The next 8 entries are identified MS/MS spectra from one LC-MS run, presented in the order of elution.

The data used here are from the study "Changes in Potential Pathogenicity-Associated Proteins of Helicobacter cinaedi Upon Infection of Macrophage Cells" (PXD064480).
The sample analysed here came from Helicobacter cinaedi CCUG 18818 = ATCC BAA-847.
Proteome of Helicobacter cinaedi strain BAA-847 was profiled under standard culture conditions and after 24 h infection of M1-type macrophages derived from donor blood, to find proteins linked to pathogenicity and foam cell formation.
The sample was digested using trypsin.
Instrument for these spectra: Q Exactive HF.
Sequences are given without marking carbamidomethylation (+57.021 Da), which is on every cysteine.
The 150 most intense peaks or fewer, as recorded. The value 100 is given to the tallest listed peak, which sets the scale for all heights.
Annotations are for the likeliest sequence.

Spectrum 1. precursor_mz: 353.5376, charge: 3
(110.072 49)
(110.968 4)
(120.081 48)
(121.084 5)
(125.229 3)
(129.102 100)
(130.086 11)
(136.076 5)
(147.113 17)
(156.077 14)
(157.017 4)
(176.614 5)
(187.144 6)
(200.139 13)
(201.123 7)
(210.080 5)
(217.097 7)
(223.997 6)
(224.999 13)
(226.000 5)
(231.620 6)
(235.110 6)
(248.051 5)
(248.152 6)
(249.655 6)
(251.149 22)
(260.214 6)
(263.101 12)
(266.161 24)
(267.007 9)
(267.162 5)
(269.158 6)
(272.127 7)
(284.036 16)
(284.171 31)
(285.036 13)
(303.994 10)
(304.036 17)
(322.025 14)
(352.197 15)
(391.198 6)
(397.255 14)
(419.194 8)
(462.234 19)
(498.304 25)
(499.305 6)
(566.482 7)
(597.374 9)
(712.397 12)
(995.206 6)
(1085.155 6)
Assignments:
y1 +K 147.113
y2 +H 284.171
y3 +L 397.255
y4 +T 498.304
y4(2+) 249.655
y5 +V 597.374
y6 +D 712.397
b2 +AK 200.139
b4 +FD 462.234
b4(2+) 231.620
y1-H2O 129.102
y1-NH3 130.086
y2-H2O 266.161
VT internal 201.123
FD-CO internal 235.110
LH internal 251.149
FD internal 263.101
TLH internal 352.197
KFD internal 391.198
imm. H 110.072
imm. F 120.081
imm. F M+1 121.084
y2-H2O M+1 267.162
y4 M+1 499.305
Ranking:
- AKFDVTLHK | 0.99
Precursor error: -1.0 ppm
Cleavages seen: 7 of 8
Neutral mass: 1057.591 Da

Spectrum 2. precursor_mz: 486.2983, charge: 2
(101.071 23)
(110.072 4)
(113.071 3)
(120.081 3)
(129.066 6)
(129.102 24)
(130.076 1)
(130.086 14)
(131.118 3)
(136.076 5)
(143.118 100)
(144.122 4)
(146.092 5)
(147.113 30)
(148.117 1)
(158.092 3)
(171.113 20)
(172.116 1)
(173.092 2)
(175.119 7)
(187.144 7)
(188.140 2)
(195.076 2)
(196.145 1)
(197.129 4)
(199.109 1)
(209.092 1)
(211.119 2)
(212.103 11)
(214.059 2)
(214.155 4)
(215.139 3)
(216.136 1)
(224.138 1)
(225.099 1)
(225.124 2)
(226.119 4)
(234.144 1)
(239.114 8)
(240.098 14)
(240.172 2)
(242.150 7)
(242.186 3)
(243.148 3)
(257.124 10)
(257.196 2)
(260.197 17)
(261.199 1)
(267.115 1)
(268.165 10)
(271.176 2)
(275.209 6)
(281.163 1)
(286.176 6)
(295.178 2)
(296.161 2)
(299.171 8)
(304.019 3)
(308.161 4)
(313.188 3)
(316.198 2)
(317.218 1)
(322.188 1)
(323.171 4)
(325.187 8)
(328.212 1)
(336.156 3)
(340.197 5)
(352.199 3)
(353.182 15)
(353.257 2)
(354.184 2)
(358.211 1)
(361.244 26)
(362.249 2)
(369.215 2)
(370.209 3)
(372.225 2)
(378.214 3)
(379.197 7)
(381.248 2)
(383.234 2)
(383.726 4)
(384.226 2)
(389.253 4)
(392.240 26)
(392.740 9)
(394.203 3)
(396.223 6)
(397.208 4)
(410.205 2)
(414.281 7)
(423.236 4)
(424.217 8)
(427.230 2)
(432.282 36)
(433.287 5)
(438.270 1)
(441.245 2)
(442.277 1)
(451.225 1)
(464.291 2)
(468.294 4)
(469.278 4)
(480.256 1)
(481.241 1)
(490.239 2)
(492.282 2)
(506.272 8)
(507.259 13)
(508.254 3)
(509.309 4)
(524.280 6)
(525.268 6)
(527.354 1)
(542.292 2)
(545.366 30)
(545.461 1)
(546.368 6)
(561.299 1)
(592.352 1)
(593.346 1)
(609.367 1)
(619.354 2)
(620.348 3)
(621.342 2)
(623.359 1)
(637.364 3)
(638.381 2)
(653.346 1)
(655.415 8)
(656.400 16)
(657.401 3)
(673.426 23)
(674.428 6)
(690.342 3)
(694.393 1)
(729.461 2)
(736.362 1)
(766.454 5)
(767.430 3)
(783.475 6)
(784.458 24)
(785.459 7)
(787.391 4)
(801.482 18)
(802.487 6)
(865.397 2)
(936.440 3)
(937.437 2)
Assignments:
y1 +K 147.113
y2 +I 260.197
y3 +T 361.244
y4 +A 432.282
y5 +I 545.366
y6 +Q 673.426
y7 +Q 801.482
b2 +GL 171.113
b3 +Q 299.171
b4 +Q 427.230
y1-H2O 129.102
y1-NH3 130.086
y2-H2O 242.186
y5-H2O 527.354
y6-H2O 655.415
y6-NH3 656.400
y6-H2O(2+) 328.212
y7-H2O 783.475
y7-NH3 784.458
y7-H2O(2+) 392.240
b3-H2O 281.163
b4-NH3 410.205
b6-H2O 593.346
b7-H2O 694.393
a2 143.118
a3 271.176
AT internal 173.092
TI-CO internal 187.144
TI-H2O internal 197.129
LQ-CO internal 214.155
TI internal 215.139
LQ internal 242.150
QQ internal 257.124
IAT-H2O internal 268.165
IAT internal 286.176
QIA internal 313.188
LQQ internal 370.209
QQIA internal 441.245
imm. Q 101.071
a2 M+1 144.122
y1 M+1 148.117
b2 M+1 172.116
y2 M+1 261.199
y3 M+1 362.249
y7-H2O(2+) M+1 392.740
y4 M+1 433.287
y5 M+1 546.368
y6-NH3 M+1 657.401
y6 M+1 674.428
y7-NH3 M+1 785.459
y7 M+1 802.487
Ranking:
- GLQQIATIK | 0.99
Precursor error: +0.9 ppm
Cleavages seen: 7 of 8
Neutral mass: 970.582 Da

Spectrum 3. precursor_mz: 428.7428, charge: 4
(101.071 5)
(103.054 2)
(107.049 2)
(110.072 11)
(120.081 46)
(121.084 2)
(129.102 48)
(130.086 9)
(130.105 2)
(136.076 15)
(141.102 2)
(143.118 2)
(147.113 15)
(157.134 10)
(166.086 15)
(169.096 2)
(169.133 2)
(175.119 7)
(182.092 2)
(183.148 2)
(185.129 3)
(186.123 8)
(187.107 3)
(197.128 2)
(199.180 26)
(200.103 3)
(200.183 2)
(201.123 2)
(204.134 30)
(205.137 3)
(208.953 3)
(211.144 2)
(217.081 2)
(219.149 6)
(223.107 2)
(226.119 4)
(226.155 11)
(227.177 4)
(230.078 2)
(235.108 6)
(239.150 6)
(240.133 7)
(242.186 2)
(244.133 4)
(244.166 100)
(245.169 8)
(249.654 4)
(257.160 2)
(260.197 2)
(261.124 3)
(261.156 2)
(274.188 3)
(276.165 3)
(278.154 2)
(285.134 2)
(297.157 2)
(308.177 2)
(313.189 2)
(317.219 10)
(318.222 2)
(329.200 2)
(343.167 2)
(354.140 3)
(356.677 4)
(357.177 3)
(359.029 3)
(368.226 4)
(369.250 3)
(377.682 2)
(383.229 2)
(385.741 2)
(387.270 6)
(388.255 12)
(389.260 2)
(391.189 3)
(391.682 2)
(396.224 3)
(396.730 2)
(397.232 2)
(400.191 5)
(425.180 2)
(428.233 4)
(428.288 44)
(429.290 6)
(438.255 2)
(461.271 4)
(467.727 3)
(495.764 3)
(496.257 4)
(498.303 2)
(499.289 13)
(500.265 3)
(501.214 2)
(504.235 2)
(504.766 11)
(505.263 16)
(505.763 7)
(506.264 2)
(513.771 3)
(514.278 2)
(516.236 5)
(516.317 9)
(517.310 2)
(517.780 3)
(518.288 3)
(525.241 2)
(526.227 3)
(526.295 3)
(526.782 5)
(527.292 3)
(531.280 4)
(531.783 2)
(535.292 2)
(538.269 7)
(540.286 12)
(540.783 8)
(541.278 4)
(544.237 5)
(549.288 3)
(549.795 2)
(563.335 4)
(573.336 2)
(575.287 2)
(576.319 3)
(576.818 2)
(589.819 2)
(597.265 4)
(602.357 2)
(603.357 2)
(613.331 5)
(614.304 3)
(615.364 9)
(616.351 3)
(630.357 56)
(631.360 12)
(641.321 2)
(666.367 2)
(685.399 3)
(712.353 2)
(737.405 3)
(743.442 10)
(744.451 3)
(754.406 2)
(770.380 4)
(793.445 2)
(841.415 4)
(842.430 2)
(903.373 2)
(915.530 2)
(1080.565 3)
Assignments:
y1 +K 147.113
y2 +G 204.134
y3 +I 317.219
y4 +A 388.255
y5 +Q 516.317
y15(4+) 396.730
b2 +QK 257.160
b9(2+) 513.771
b10(2+) +A 549.288
y1-H2O 129.102
y1-NH3 130.086
y2-H2O 186.123
y2-NH3 187.107
y5-NH3 499.289
b2-H2O 239.150
b2-NH3 240.133
b2-H2O(2+) 120.081
b3-NH3 297.157
b4-NH3 396.224
b9-H2O(2+) 504.766
b9-NH3(2+) 505.263
b10-H2O(2+) 540.286
b11-H2O(2+) 589.819
a1 101.071
QAI internal 313.189
HTD internal 354.140
HTDA internal 425.180
imm. H 110.072
y1-H2O M+1 130.105
y2 M+1 205.137
y3 M+1 318.222
y4 M+1 389.260
b9-NH3(2+) M+1 505.763
b9-NH3(2+) M+2 506.264
b9(2+) M+1 514.278
b10-H2O(2+) M+1 540.783
b10(2+) M+1 549.795
Ranking:
- QKGVLFHTDAVQAIGK | 0.99
Precursor error: +0.2 ppm
Cleavages seen: 9 of 15
Neutral mass: 1710.942 Da

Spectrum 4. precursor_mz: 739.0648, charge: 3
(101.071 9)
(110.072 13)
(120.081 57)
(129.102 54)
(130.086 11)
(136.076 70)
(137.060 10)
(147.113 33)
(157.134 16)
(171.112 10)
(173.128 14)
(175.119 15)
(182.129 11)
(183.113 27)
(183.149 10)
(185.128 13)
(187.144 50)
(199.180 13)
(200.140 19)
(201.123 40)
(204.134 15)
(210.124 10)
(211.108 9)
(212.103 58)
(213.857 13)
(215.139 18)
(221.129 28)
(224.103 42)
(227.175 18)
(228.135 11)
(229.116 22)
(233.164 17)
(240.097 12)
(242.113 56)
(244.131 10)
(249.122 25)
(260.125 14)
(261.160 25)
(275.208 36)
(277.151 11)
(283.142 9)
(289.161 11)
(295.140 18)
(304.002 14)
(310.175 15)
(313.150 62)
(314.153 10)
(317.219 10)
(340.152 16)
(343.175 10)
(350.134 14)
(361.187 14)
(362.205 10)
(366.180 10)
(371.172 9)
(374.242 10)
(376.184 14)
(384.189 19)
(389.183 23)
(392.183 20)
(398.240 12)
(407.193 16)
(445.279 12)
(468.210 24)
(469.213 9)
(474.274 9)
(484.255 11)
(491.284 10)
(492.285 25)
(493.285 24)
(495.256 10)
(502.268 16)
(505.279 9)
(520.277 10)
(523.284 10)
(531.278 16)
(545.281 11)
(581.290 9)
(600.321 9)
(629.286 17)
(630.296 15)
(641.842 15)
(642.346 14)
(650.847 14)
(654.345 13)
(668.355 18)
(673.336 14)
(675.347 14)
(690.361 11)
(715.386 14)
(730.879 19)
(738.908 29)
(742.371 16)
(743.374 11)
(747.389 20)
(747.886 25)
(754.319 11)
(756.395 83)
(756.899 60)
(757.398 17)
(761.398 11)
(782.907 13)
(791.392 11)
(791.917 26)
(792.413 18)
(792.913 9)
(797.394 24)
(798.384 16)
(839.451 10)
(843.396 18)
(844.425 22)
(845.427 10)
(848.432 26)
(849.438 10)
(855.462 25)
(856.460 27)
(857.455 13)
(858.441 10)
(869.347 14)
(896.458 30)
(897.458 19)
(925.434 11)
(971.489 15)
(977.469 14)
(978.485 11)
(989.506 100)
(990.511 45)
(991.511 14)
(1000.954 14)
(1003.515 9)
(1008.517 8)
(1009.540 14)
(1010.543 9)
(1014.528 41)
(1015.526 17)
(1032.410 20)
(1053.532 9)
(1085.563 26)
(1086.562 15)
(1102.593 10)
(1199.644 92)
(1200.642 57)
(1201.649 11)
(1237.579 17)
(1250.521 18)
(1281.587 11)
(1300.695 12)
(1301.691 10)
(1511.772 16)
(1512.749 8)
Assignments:
y1 +K 147.113
y2 +K 275.208
y4 +TD 491.284
y5 +Y 654.345
y8 +PTH 989.506
y8(2+) 495.256
y9 +I 1102.593
y10 +P 1199.644
y10(2+) 600.321
y11 +T 1300.695
y11(2+) 650.847
y13 +PN 1511.772
y13(2+) 756.395
y14(2+) +A 791.917
b3 +GTT 260.125
b4 +F 407.193
b5 +I 520.277
y1-H2O 129.102
y1-NH3 130.086
y8-H2O 971.489
y9-NH3 1085.563
y11-H2O(2+) 641.842
y13-H2O(2+) 747.389
y13-NH3(2+) 747.886
y14-H2O(2+) 782.907
y15-H2O(2+) 839.451
b3-H2O 242.113
b4-H2O 389.183
b5-H2O 502.268
a5 492.285
APN internal 283.142
PNT-H2O internal 295.140
PNT internal 313.150
TFI internal 362.205
FII internal 374.242
APNT internal 384.189
FIIA internal 445.279
PNTPI internal 523.284
imm. H 110.072
imm. F 120.081
imm. Y 136.076
PNT internal M+1 314.153
y11-H2O(2+) M+1 642.346
y13(2+) M+1 756.899
y13(2+) M+2 757.398
y14(2+) M+1 792.413
y14(2+) M+2 792.913
y8 M+1 990.511
y8 M+2 991.511
y9-NH3 M+1 1086.562
y10 M+1 1200.642
y10 M+2 1201.649
y11 M+1 1301.691
Ranking:
- GTTFIIAPNTPIPTHYTDKK | 0.99
Precursor error: +1.8 ppm
Cleavages seen: 13 of 19
Neutral mass: 2214.173 Da

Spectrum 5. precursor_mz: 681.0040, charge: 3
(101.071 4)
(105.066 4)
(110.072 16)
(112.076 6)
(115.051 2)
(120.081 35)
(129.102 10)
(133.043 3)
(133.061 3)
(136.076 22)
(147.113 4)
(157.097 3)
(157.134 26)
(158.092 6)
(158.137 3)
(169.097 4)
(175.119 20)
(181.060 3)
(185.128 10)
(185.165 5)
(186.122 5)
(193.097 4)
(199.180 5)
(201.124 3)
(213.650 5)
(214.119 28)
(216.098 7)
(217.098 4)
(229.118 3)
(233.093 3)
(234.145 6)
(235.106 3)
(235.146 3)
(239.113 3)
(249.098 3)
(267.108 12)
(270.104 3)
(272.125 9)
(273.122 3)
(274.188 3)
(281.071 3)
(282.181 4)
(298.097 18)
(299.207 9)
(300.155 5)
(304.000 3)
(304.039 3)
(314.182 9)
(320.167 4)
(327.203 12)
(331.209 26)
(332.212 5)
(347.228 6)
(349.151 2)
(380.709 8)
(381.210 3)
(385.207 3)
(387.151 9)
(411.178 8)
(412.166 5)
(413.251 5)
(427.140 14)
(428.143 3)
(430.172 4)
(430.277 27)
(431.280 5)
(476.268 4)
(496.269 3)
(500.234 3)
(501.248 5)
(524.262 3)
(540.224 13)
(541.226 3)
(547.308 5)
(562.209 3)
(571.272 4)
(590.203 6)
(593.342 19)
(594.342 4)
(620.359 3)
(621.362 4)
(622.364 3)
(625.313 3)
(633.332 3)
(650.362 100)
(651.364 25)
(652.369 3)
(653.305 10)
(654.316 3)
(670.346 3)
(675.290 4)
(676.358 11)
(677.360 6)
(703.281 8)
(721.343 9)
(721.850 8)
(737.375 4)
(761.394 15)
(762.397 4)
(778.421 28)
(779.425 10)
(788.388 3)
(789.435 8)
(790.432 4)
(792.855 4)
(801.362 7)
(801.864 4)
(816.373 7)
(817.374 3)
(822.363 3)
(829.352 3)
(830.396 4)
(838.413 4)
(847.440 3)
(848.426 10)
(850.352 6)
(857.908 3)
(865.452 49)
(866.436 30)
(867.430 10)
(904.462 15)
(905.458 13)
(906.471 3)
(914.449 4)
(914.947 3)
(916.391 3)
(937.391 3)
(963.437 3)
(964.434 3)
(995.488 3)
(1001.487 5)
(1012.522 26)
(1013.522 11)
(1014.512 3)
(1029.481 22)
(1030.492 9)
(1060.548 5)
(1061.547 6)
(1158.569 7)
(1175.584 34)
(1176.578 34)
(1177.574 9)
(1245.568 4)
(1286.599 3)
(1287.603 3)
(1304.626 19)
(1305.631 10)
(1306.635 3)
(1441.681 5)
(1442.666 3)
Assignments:
y1 +R 175.119
y2 +V 274.188
y3 +G 331.209
y4 +V 430.277
y5 +Y 593.342
y6 +G 650.362
y7 +Q 778.421
y8 +S 865.452
y9 +F 1012.522
y10 +Y 1175.584
y11 +E 1304.626
y12 +H 1441.681
y12(2+) 721.343
y13(2+) +C 801.362
y14(2+) +L 857.908
y15(2+) +I 914.449
b2 +GG 115.051
b3 +V 214.119
b4 +I 327.203
b7 +LCH 737.375
b9 +EY 1029.481
y1-NH3 158.092
y3-NH3 314.182
y4-NH3 413.251
y6-NH3 633.332
y7-NH3 761.394
y8-H2O 847.440
y8-NH3 848.426
y9-NH3 995.488
y11-NH3 1287.603
y13-NH3(2+) 792.855
b11-H2O 1245.568
a3 186.122
a4 299.207
a9 1001.487
GV-CO internal 129.102
GV internal 157.097
SQ internal 216.098
FS-H2O internal 217.098
FS internal 235.106
HE-CO internal 239.113
HE-H2O internal 249.098
HE internal 267.108
CH-CO internal 270.104
SQG internal 273.122
CH internal 298.097
QGY internal 349.151
LCH internal 411.178
CHE internal 427.140
HEY internal 430.172
ILCH internal 524.262
LCHE internal 540.224
CHEY internal 590.203
imm. Q 101.071
imm. H 110.072
imm. F 120.081
imm. C(cam) 133.043
imm. Y 136.076
y3 M+1 332.212
CHE internal M+1 428.143
y4 M+1 431.280
LCHE internal M+1 541.226
y5 M+1 594.342
y6 M+1 651.364
y6 M+2 652.369
y12(2+) M+1 721.850
y7-NH3 M+1 762.397
y7 M+1 779.425
y13(2+) M+1 801.864
y15(2+) M+1 914.947
y9 M+1 1013.522
b9 M+1 1030.492
y10 M+1 1176.578
y10 M+2 1177.574
y11 M+1 1305.631
y11 M+2 1306.635
Ranking:
- GGVILCHEYFSQGYVGVR | 0.99
Precursor error: +0.7 ppm
Cleavages seen: 16 of 17
Neutral mass: 2039.990 Da

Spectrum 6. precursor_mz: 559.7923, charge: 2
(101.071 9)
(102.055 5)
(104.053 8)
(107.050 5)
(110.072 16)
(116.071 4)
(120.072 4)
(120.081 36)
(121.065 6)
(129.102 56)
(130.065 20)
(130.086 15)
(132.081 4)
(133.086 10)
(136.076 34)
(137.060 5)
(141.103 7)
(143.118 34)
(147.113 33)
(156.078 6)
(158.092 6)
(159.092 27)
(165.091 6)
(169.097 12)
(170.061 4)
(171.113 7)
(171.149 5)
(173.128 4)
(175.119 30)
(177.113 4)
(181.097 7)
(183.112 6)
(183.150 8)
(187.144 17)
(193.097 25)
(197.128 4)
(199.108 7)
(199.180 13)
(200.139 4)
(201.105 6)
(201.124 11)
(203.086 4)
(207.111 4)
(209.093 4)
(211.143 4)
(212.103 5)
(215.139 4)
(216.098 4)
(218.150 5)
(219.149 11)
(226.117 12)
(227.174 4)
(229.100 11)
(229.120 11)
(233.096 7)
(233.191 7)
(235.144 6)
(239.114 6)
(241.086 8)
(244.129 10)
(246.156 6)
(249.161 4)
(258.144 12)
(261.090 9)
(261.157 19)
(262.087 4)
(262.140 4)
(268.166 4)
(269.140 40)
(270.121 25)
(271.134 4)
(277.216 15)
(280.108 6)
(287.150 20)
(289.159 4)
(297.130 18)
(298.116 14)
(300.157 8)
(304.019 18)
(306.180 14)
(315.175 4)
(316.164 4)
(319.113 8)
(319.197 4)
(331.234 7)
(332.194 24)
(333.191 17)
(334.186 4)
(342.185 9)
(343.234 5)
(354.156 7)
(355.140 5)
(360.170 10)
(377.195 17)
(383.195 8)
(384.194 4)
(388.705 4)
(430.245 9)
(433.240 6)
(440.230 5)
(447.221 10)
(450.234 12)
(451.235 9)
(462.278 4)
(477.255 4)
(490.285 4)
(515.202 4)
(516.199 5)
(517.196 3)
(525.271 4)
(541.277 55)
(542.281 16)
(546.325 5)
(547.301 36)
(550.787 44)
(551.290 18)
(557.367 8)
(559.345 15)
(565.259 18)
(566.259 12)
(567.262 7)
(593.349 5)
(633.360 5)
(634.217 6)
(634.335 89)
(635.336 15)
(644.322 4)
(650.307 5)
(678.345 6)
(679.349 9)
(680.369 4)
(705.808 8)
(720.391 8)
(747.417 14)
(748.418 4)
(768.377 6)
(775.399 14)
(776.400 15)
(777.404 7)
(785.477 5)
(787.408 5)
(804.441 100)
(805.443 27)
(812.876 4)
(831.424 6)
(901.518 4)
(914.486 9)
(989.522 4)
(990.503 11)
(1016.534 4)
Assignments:
y1 +R 175.119
y2 +A 246.156
y3 +M 377.195
y4 +I 490.285
y5 +G 547.301
y6 +S 634.335
y7 +L 747.417
y8 +G 804.441
y1-NH3 158.092
y3-NH3 360.170
y8-NH3 787.408
b2-NH3 298.116
b3-H2O 354.156
b3-NH3 355.140
a1 101.071
a2 287.150
p-H2O(2+) 550.787
GLS internal 258.144
imm. M 104.053
imm. W 159.092
p-H2O(2+) M+1 551.290
y6 M+1 635.336
y7 M+1 748.418
y8 M+1 805.443
Ranking:
- QWGLSGIMAR | 0.99
Precursor error: -0.2 ppm
Cleavages seen: 8 of 9
Neutral mass: 1117.570 Da

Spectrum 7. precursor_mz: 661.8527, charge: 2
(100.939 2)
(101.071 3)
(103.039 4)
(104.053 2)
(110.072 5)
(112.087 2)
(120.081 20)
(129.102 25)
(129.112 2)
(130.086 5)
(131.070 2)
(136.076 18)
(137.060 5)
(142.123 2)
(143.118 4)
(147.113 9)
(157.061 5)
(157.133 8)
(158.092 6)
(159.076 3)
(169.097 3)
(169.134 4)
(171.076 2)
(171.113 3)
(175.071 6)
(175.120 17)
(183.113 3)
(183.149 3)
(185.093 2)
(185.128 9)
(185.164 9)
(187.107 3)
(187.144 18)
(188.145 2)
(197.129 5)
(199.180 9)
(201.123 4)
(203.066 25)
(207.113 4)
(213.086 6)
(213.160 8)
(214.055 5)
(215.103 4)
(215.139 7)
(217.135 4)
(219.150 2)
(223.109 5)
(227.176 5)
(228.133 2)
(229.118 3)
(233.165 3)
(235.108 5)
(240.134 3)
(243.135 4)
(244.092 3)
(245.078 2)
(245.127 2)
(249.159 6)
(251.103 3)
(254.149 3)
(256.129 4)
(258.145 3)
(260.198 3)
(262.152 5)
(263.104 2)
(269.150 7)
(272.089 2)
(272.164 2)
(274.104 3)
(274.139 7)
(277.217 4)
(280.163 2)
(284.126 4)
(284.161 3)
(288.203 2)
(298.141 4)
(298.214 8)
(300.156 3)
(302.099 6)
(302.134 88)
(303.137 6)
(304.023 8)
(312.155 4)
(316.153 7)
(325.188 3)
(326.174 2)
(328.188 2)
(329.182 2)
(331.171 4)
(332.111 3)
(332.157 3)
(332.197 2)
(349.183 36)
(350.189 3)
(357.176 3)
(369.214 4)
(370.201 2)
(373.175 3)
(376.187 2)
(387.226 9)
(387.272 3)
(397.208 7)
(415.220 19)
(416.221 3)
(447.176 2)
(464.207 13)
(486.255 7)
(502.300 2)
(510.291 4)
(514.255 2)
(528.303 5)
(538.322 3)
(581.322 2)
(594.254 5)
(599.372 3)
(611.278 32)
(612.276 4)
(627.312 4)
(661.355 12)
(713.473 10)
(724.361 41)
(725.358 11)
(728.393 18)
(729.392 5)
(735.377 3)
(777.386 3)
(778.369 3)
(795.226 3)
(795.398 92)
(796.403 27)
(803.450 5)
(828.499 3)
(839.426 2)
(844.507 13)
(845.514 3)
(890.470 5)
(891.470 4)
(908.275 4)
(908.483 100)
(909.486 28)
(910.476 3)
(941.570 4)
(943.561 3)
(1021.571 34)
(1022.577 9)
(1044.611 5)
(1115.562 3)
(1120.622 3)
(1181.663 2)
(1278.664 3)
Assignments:
y1 +R 175.120
y2 +S 262.152
y3 +S 349.183
y4 +D 464.207
y5 +F 611.278
y6 +L 724.361
y7 +A 795.398
y8 +I 908.483
y9 +I 1021.571
b2 +SD 203.066
b3 +V 302.134
b4 +I 415.220
b5 +I 528.303
y1-NH3 158.092
y2-NH3 245.127
y3-H2O 331.171
y3-NH3 332.157
y5-NH3 594.254
y7-H2O 777.386
y7-NH3 778.369
y8-H2O 890.470
b3-H2O 284.126
b4-H2O 397.208
b5-H2O 510.291
b6-H2O 581.322
a2 175.071
a3 274.139
a4 387.226
IA-CO internal 157.133
IA internal 185.128
VI-CO internal 185.164
DV-CO internal 187.107
II-CO internal 199.180
VI internal 213.160
DV internal 215.103
II internal 227.176
FD-CO internal 235.108
FD internal 263.104
IIA internal 298.214
DVI internal 328.188
ALF internal 332.197
LFD internal 376.187
imm. R-NH3 112.087
imm. F 120.081
imm. R 129.112
b3 M+1 303.137
y3 M+1 350.189
b4 M+1 416.221
y5 M+1 612.276
y6 M+1 725.358
y7 M+1 796.403
y8-H2O M+1 891.470
y8 M+1 909.486
y9 M+1 1022.577
Ranking:
- SDVIIALFDSSR | 0.99
Precursor error: +2.3 ppm
Cleavages seen: 10 of 11
Neutral mass: 1321.691 Da

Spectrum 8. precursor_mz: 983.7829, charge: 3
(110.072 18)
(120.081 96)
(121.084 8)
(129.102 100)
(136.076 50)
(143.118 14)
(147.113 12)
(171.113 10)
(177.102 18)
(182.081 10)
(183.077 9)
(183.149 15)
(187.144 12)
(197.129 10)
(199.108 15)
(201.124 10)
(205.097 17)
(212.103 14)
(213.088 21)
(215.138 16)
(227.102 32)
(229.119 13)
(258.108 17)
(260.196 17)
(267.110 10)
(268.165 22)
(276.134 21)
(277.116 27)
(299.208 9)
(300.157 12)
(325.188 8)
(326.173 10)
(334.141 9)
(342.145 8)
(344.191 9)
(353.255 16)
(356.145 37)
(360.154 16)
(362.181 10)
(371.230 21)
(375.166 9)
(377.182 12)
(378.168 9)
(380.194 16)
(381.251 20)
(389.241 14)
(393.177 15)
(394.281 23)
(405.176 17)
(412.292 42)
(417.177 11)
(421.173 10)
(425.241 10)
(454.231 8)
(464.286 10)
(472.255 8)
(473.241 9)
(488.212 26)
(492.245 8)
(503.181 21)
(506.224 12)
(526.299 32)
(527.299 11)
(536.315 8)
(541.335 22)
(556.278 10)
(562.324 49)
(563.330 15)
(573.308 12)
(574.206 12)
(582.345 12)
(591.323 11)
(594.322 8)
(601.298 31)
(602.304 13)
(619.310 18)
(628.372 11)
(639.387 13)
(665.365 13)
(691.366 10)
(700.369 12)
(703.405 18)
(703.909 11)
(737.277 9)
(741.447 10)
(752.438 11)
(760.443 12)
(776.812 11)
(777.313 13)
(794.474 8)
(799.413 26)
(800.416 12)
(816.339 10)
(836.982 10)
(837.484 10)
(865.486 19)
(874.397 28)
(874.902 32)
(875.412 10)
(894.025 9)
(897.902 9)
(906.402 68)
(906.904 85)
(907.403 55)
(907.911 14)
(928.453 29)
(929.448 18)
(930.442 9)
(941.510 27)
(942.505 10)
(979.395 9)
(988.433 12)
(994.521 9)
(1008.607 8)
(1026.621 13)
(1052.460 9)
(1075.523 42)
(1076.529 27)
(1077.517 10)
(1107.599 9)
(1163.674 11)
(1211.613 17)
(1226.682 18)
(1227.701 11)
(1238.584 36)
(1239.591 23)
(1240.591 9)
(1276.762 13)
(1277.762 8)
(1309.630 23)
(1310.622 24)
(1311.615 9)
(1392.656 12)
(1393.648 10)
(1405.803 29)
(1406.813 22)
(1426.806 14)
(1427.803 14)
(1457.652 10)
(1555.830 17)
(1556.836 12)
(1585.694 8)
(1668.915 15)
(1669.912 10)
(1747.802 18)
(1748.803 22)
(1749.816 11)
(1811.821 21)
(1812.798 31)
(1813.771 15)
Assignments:
y1 +K 147.113
y2 +L 260.196
y3 +E 389.241
y4 +H 526.299
y5 +L 639.387
y6 +C 799.413
y7 +E 928.453
y8 +F 1075.523
y9 +Y 1238.584
y10 +A 1309.630
y12 +EM(ox) 1585.694
y14(2+) +PE 906.402
b3 +AGF 276.134
b4 +E 405.176
b5 +T 506.224
b6 +L 619.310
y1-H2O 129.102
y3-H2O 371.230
y11-CH4SO 1392.656
y14-CH4SO 1747.802
y14-CH4SO(2+) 874.397
b5-H2O 488.212
b6-H2O 601.298
b7-H2O 700.369
a4 377.182
EAG internal 258.108
VEA internal 300.157
GFE internal 334.141
PEE internal 356.145
FET-H2O internal 360.154
LHE-H2O internal 362.181
FET internal 378.168
LHE internal 380.194
EAGY internal 421.173
PEEM(ox) internal 503.181
PEEM(ox)AY internal 737.277
imm. H 110.072
imm. F 120.081
imm. Y 136.076
imm. F M+1 121.084
y4 M+1 527.299
b6-H2O M+1 602.304
y6 M+1 800.416
y14-CH4SO(2+) M+1 874.902
y14(2+) M+1 906.904
y14(2+) M+2 907.403
y14(2+) M+3 907.911
y7 M+1 929.448
y8 M+1 1076.529
y9 M+1 1239.591
y9 M+2 1240.591
y10 M+1 1310.622
y10 M+2 1311.615
y11-CH4SO M+1 1393.648
y14-CH4SO M+1 1748.803
y14-CH4SO M+2 1749.816
Ranking:
- AGFETLVEAGYPEEM(ox)AYFECLHELK | 0.99
Precursor error: +0.7 ppm
Cleavages seen: 16 of 24
Neutral mass: 2948.327 Da